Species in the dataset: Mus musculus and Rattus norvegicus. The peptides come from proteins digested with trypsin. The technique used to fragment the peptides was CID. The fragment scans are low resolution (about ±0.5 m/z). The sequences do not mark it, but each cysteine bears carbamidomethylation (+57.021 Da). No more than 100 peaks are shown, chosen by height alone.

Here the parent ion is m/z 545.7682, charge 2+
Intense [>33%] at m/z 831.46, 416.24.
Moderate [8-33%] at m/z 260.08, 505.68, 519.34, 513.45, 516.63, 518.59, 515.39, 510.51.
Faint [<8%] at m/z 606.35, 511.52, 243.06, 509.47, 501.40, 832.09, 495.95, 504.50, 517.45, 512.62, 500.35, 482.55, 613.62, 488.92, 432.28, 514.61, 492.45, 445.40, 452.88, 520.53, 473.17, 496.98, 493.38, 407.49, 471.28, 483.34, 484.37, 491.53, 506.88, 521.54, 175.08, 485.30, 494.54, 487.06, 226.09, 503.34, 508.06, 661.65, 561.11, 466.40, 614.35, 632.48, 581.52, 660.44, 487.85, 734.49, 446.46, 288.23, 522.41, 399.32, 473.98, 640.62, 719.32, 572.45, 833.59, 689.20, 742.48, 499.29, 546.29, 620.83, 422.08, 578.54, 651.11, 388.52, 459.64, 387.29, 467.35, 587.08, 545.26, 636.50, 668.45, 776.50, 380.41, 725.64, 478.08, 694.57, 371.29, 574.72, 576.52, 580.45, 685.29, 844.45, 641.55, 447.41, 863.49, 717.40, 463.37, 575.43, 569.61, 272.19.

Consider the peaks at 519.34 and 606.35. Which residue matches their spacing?
With a residue mass of 87.03, serine (S) matches the gap of 87.01.

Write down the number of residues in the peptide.
A total of 10 residues.

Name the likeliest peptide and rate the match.
MQPQSSGSLR
Estimated probability: 0.99
Lower-ranked matches: none found

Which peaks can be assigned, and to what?
175.08 y1+ | 243.06 b2-NH3+ | 260.08 b2+ | 288.23 y2+ | 416.24 y8++ | 432.28 y4+ | 501.40 y5-H2O+ | 519.34 y5+ | 520.53 y5+ isotope | 606.35 y6+ | 734.49 y7+ | 831.46 y8+

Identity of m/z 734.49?
Identity of m/z 734.49: y7+ - the last 7 residues (QSSGSLR), charge 1+.

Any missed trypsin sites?
It has none.